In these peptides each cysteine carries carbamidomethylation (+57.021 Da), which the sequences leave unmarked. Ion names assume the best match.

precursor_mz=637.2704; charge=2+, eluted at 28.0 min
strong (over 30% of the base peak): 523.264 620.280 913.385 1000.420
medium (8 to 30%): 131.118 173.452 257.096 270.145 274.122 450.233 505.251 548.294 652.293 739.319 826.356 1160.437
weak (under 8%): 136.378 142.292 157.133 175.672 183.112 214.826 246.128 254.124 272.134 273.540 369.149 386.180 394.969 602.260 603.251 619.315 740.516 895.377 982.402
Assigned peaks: 450.23 y4, 652.29 y6 +SD, 739.32 y7 +S, 826.36 y8 +S, 913.39 y9 +S, 1000.42 y10 +S, 1160.44 y11 +C, 274.12 b2 +LC, 895.38 y9-H2O, 982.40 y10-H2O, 246.13 a2
Hits:
- LCSSSSSDTSSR: 99%
PTMs: only the fixed ones; Formula: C46H80N16O24S; Calculated monoisotopic mass: 1272.5252 Da; Mass error: +0.8 ppm; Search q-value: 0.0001; From protein: Zinc finger C3HC-type protein 1 (ZC3HC1, Q86WB0); Location: 405-416

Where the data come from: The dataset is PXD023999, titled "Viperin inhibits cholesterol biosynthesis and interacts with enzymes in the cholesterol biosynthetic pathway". Species sampled: Homo sapiens. Sample conditions: strain: HEK293T; material: cells; genotype: 3x-FLAG empty vector; treatment: anti-FLAG pull-down; extract: anti-FLAG immunoprecipitation. The protease here was trypsin. Spectra were acquired by HCD fragmentation; the instrument was Orbitrap Fusion.